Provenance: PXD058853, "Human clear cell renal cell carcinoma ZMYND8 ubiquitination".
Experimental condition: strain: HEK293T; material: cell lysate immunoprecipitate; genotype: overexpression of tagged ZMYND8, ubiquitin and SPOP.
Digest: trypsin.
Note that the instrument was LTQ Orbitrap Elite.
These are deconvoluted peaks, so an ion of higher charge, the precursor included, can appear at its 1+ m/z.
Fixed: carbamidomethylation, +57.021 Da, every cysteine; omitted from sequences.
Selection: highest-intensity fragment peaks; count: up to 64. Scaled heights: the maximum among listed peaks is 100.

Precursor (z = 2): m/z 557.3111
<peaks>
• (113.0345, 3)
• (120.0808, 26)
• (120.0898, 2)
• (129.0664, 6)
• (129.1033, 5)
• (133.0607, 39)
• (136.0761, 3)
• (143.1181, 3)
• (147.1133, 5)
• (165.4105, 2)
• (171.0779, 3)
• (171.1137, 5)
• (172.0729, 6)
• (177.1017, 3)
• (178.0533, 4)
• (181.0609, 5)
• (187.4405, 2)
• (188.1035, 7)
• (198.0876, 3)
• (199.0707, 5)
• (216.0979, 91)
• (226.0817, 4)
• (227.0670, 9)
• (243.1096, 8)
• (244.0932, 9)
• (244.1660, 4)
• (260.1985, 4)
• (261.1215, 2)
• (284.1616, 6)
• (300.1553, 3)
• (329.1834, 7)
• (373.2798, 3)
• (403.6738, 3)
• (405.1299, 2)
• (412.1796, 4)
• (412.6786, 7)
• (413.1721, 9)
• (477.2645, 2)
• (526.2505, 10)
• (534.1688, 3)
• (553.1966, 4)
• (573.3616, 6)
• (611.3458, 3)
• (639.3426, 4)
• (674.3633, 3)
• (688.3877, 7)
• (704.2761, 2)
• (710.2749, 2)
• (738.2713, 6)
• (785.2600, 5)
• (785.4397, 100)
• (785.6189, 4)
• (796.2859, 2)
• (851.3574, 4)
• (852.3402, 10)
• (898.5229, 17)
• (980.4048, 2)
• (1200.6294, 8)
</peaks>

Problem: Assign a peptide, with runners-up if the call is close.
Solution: TNLPDAEILK
Match probability: 99%
Lower-ranked matches: none

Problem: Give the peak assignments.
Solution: 129.1033 = y1-H2O, 147.1133 = y1, 188.1035 = a2, 198.0876 = b2-H2O, 199.0707 = b2-NH3, 216.0979 = b2, 260.1985 = y2, 329.1834 = b3, 373.2798 = y3, 526.2505 = PDAEI internal, 573.3616 = y5, 688.3877 = y6, 785.4397 = y7, 898.5229 = y8

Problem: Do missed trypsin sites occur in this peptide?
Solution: None present.

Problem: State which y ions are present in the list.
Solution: y1, y2, y3, y5, y6, y7 and y8.

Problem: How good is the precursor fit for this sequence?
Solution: The theoretical m/z is 557.3111, which gives an error of -0.1 ppm.

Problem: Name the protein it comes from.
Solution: Mitogen-activated protein kinase kinase kinase 20 (MAP3K20, Q9NYL2), residues 480 to 489.